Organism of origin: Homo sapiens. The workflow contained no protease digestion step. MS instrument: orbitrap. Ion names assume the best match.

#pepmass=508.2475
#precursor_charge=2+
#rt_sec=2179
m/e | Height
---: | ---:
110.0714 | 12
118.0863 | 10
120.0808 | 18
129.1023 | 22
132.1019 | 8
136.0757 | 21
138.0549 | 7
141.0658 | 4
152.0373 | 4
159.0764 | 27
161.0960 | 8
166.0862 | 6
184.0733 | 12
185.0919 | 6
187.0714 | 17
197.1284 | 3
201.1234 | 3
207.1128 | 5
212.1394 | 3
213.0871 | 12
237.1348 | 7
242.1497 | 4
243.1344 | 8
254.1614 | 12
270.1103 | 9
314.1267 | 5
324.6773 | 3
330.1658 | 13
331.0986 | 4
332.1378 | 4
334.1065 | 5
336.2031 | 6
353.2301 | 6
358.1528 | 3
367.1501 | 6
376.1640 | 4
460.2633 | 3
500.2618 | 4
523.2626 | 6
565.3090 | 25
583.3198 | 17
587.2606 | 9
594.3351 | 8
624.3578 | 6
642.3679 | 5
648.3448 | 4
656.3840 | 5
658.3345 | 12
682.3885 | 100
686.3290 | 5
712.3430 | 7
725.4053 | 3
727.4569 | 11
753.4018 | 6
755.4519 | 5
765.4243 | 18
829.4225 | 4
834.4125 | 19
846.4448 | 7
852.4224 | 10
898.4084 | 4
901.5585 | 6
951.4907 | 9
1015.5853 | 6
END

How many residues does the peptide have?
9 residues long.

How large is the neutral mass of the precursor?
Take the m/z, subtract 1.00728, multiply what remains by 2, and you get 1014.480 Da.

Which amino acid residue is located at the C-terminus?
The residue is valine (V).

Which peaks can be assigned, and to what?
y1	118.0863
a2	159.0764
b2	187.0714
b3-CH4SO	270.1103
y3	330.1658
b3	334.1065
PRV internal	353.2301
M[+15.9949]PRV internal	500.2618
b5-CH4SO	523.2626
PRVPD internal	565.3090
b5	587.2606
a6	658.3345
y6	682.3885
b6	686.3290
y7-CH4SO	765.4243
y7	829.4225
b8-CH4SO	834.4125
b8	898.4084

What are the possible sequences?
{"DAM[+15.9949]PRVPDV": "99%"}